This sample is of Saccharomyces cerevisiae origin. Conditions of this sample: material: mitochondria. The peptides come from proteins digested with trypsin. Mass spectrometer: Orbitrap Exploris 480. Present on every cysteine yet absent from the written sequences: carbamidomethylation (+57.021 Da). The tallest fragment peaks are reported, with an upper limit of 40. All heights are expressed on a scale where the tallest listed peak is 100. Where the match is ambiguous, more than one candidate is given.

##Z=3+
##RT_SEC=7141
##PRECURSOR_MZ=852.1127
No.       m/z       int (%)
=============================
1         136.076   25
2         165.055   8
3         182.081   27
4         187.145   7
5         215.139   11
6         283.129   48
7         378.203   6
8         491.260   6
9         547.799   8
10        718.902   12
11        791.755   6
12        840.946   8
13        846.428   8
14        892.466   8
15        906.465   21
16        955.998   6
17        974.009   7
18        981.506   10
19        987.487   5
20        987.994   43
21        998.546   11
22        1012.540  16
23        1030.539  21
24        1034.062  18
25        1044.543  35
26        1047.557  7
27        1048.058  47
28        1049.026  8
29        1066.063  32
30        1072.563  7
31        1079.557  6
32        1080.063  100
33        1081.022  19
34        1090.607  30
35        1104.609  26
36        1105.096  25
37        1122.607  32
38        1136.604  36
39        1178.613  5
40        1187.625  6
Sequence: ERPVTVNGQIVSRPM[Oxidation]MYLALTY, 0.80 / ERPVTVNGQIVSRPMM[Oxidation]YLALTY, 0.10 / anything else, 0.10
Too few site-determining ions to place the modification firmly.
Species: Saccharomyces cerevisiae
Labelled peaks for the leading candidate: 136.076: immonium Y, 182.081: y1, 187.145: internal LT-28, 215.139: internal LT, 283.129: y2, 378.203: y3-18, 491.260: b9(2+), 547.799: b10(2+), 718.902: b13(2+), 840.946: b15(2+), 846.428: precursor-17(3+), 906.465: b16(2+), 981.506: b9, 987.994: b17(2+), 1044.543: b18(2+), 1080.063: b19(2+), 1136.604: b20(2+), 1178.613: b21-17(2+)